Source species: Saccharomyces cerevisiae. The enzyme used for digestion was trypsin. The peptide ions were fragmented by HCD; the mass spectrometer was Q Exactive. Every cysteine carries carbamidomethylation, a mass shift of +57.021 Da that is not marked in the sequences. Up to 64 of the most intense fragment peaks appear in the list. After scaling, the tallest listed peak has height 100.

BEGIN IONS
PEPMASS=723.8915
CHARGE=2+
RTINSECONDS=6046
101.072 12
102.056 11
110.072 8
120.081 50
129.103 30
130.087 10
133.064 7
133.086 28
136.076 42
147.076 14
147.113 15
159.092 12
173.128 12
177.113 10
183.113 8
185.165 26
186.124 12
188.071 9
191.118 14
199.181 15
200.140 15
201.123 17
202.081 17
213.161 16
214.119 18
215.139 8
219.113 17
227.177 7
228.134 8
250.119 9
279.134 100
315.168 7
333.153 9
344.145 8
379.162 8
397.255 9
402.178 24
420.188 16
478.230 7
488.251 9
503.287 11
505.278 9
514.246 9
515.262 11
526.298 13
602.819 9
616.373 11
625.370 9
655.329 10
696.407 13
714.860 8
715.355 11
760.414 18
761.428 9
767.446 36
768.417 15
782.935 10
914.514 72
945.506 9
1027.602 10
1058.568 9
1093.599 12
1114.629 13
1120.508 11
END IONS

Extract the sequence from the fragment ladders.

With a charge of 2+, the precursor at m/z 723.8915 amounts to 1445.768 Da as a neutral molecule.

y ladder (C-terminus first), start = water + proton (19.018):
y1 147.113: +128.095 = K
y3 397.255: +250.142 = tentatively H + L/I, order unknown
y4 526.298: +129.043 = E
y5 625.370: +99.072 = V
y6 696.407: +71.037 = A
y7 767.446: +71.039 = A
y8 914.514: +147.068 = F
y9 1027.602: +113.088 = L/I
y10 1114.629: +87.027 = S
From the last y ion to the whole peptide (MH+): 332.15 = an unread stretch

With a proton (1.007) as the starting point, the b ladder from the N-terminus reads:
b2 219.113: +218.106 = tentatively A + F, order unknown
b3 333.153: +114.040 = N
b4 420.188: +87.035 = S

That gives <gap 218.106>NSLFAAVE<gap 250.142>K; these steps do not settle the rest. Read L as L or I.

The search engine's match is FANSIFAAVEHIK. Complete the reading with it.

The gap of 218.106 is FA, calculated 218.106.
The gap of 250.142 is HI, calculated 250.143.
Whole peptide: calculated 1445.767 Da, measured 1445.768.

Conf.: confident
Matched peaks: {"imm E": 102.056, "imm H": 110.072, "imm F": 120.081, "y1-H2O": 129.103, "y1-NH3": 130.087, "y1": 147.113, "a2": 191.118, "b2": 219.113, "internal NSI": 315.168, "b3": 333.153, "y3": 397.255, "b4-H2O": 402.178, "b4": 420.188, "b5-H2O": 515.262, "y4": 526.298, "y5": 625.370, "y6": 696.407, "y7": 767.446, "y8": 914.514, "y9": 1027.602, "y10": 1114.629}